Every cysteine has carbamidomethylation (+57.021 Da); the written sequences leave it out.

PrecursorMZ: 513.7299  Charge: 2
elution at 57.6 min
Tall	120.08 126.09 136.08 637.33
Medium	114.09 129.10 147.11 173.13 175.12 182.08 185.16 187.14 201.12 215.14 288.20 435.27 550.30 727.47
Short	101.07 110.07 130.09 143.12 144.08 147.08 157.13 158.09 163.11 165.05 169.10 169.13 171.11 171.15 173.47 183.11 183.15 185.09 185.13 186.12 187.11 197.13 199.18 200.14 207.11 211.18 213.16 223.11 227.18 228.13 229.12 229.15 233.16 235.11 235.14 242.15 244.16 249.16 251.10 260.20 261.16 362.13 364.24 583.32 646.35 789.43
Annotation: y1 at 175.12, y2 at 288.20, y3 at 435.27, y4 at 550.30, y5 at 637.33, y1-NH3 at 158.09, a3 at 362.13, immonium Q at 101.07, immonium F at 120.08, immonium Y at 136.08
Call: (pyro)-QDYSDFLR (99%)
Chemical formula: C46H63N11O16
Explained intensity: 38%
Cleavages seen: 5 of 7
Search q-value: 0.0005
Stretches of unproven order: Q1-Y3

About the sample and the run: Proteins were subjected to digestion with trypsin. Instrument = Orbitrap Fusion; fragmentation = HCD.